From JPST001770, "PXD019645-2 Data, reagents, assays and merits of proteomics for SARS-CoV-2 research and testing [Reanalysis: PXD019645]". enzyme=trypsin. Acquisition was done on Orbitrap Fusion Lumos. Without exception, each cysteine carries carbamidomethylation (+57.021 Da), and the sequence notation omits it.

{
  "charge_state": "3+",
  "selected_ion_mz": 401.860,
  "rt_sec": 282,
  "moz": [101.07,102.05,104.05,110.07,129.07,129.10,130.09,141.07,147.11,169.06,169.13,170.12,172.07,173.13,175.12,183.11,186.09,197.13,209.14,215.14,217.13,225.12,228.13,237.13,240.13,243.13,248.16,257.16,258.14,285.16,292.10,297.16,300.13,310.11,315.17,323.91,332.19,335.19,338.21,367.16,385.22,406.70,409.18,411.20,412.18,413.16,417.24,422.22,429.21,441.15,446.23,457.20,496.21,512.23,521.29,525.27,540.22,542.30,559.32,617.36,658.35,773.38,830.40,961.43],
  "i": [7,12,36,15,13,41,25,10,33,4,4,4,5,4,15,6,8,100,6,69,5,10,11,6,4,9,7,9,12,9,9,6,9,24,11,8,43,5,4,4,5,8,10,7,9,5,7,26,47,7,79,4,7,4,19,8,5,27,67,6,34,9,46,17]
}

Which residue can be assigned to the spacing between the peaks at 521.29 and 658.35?
The gap amounts to 137.06; the matching residue is histidine (H) at residue mass 137.06.

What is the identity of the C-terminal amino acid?
Lysine, i.e. K.

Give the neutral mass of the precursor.
Subtract 1.00728 from the m/z and multiply the result by 3: 1202.558 Da.

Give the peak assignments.
y1	147.11
y2	248.16
y3	335.19
y4	422.22
y5	521.29
y6	658.35
y7	773.38
y8	830.40
y9	961.43
b2	243.13
y1-18	129.10
y1-17	130.09
y8-18(2+)	406.70
b2-18	225.12
a1	102.05
a2	215.14
int GDH	310.11
int GDHV	409.18
int HVSS	411.20
int MGDH	441.15
immonium M	104.05
immonium H	110.07

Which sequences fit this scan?
ELMGDHVSSTK - 99%